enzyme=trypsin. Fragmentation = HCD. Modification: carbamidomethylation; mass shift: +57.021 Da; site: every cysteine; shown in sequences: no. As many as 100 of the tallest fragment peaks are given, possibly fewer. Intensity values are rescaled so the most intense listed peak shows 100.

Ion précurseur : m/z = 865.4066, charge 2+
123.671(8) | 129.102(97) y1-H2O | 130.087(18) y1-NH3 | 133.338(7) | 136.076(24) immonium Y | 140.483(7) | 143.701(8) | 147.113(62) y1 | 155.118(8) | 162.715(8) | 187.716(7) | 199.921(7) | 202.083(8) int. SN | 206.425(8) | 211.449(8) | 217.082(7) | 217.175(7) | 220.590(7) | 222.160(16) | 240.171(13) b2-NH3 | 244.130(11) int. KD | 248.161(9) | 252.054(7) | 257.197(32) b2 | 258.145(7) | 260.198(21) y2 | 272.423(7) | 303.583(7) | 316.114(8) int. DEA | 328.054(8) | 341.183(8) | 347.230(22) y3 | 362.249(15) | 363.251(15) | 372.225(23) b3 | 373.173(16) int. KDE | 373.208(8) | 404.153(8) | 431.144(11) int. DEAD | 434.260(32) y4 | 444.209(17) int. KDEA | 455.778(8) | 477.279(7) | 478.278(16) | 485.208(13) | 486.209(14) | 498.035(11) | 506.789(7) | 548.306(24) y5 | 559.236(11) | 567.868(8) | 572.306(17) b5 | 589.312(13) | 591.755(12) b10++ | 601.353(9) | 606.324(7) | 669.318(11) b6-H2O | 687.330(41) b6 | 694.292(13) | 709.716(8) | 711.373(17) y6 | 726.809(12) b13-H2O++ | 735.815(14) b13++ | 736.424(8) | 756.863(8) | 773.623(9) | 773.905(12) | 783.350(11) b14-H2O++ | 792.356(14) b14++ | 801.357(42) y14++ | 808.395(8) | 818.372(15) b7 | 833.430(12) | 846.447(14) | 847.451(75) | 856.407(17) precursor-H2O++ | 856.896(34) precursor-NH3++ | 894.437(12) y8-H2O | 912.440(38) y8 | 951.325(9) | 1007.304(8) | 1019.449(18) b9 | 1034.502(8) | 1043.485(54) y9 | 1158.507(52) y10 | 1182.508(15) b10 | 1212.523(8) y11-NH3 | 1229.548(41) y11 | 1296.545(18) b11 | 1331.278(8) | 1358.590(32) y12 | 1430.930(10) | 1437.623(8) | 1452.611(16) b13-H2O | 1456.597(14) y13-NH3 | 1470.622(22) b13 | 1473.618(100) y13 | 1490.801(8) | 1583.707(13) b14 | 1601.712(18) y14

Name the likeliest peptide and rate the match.
#1 KKDEADMSNYNSSIK - very high

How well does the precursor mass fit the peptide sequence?
A theoretical m/z of 865.4067 puts the error at -0.1 ppm.

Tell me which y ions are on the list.
y1, y2, y3, y4, y5, y6, y8, y9, y10, y11, y12, y13 and y14.

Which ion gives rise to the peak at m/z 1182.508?
m/z 1182.508 corresponds to b10, i.e. the first 10 residues (KKDEADMSNY), charge 1+.